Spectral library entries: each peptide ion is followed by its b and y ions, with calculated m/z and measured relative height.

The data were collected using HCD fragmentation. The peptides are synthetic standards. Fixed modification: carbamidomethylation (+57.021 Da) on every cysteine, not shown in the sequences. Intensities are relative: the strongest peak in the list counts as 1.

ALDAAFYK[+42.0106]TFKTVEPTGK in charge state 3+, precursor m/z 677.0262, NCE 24
147.113[0.01] = y1
185.128[0.22] = b2
300.155[0.19] = b3
371.193[0.07] = b4
402.235[0.06] = y4
442.230[0.05] = b5
531.277[0.03] = y5
554.306[0.01] = y10++
589.298[0.03] = b6
720.890[0.17] = y12++
731.393[0.04] = y7
794.424[0.37] = y13++
829.943[0.39] = y14++
859.488[0.01] = y8
865.462[0.27] = y15++
922.975[1.00] = y16++
979.517[0.01] = y17++
1006.557[0.01] = y9
1107.604[0.03] = y10

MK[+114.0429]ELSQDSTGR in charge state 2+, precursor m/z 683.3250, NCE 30
175.119[0.02] = y1
232.140[0.02] = y2
333.188[0.04] = y3
374.186[0.22] = b2
420.220[0.16] = y4
503.228[0.22] = b3
535.247[0.11] = y5
616.312[0.09] = b4
617.805[0.25] = y10++
663.306[0.13] = y6
703.344[0.04] = b5
750.338[0.56] = y7
831.403[0.02] = b6
863.422[0.52] = y8
946.430[0.03] = b7
992.464[1.00] = y9
1234.602[0.04] = y10

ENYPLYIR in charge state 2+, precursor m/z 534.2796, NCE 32
175.119[0.09] = y1
244.093[0.27] = b2
288.203[0.08] = y2
331.205[0.28] = y5++
407.156[0.02] = b3
412.737[0.03] = y6++
451.266[0.21] = y3
564.350[0.23] = y4
661.403[1.00] = y5
824.466[0.16] = y6
938.509[0.01] = y7

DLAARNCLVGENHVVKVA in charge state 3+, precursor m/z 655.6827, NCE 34
189.123[0.62] = y2
229.118[0.96] = b2
300.155[0.26] = b3
317.218[0.31] = y3
321.172[0.02] = b6++
326.711[0.13] = y6++
371.193[0.04] = b4
383.732[0.07] = y7++
401.187[0.56] = b7++
416.287[0.17] = y4
457.729[0.13] = b8++
476.764[0.08] = y9++
507.263[0.05] = b9++
515.355[0.07] = y5
526.298[0.04] = y10++
527.294[0.09] = b5
600.296[0.06] = b11++
641.337[0.15] = b6
652.414[0.09] = y6
725.846[1.00] = b13++
775.381[0.55] = b14++
801.367[0.75] = b7
824.915[0.45] = b15++
833.446[0.11] = y15++
868.965[0.13] = y16++
888.962[0.14] = b16++
914.451[0.52] = b8
952.521[0.22] = y9
1013.520[0.24] = b9
1051.589[0.10] = y10
1070.541[0.09] = b10
1199.584[0.16] = b11
1313.627[0.22] = b12

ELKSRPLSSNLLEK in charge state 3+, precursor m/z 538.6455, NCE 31
147.113[0.52] = y1
243.134[0.09] = b2
276.155[0.25] = y2
389.239[0.07] = y3
452.261[0.10] = y8++
458.261[0.07] = b4
500.787[0.03] = y9++
502.324[0.04] = y4
556.807[0.10] = b10++
578.838[0.09] = y10++
613.349[0.25] = b11++
616.366[0.03] = y5
622.354[1.00] = y11++
669.891[0.07] = b12++
686.401[1.00] = y12++
703.398[0.07] = y6
711.415[0.03] = b6
734.412[0.07] = b13++
742.943[0.04] = y13++
790.430[0.12] = y7
1000.567[0.06] = y9
1112.606[0.03] = b10
1225.690[0.06] = b11

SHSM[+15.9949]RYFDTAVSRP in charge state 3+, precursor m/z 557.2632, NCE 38
116.071[0.08] = y1
225.098[1.00] = b2
272.172[0.02] = y2
308.137[0.04] = b5++
312.130[0.06] = b3
359.204[0.10] = y3
389.669[0.05] = b6++
458.272[0.15] = y4
463.203[0.04] = b7++
520.716[0.08] = b8++
528.261[0.05] = y9++
529.309[0.13] = y5
606.312[0.04] = y10++
630.357[0.28] = y6
679.830[0.02] = y11++
723.346[0.17] = y12++
745.384[0.10] = y7
892.452[0.05] = y8
1055.516[0.04] = y9

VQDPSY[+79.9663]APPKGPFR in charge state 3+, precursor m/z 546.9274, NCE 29
175.119[0.02] = y1
228.134[0.17] = b2
343.161[0.09] = b3
399.735[0.07] = y7++
419.240[0.02] = y3
435.253[0.02] = y8++
476.262[0.09] = y4
556.768[0.03] = y9++
600.284[0.10] = y10++
648.810[1.00] = y11++
701.409[0.08] = y6
706.324[0.46] = y12++
798.462[0.29] = y7
869.499[0.09] = y8
1112.529[0.03] = y9
1199.561[0.02] = y10

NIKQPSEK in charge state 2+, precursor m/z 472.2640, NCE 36
147.113[0.18] = y1
228.134[0.08] = b2
276.155[0.09] = y2
356.229[0.03] = b3
358.701[0.12] = y6++
363.187[0.14] = y3
415.243[0.04] = y7++
460.240[1.00] = y4
484.288[0.10] = b4
588.299[0.12] = y5
716.394[0.49] = y6
797.415[0.01] = b7
829.478[0.05] = y7

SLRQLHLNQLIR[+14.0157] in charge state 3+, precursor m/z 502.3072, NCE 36
189.135[0.75] = y1
201.123[0.22] = b2
302.219[0.23] = y2
357.224[0.16] = b3
368.217[0.74] = b6++
415.303[0.20] = y3
424.759[0.07] = b7++
481.780[0.17] = b8++
485.283[0.32] = b4
543.361[0.35] = y4
545.809[0.13] = b9++
598.367[0.86] = b5
657.404[1.00] = y5
735.426[0.54] = b6
770.488[0.53] = y6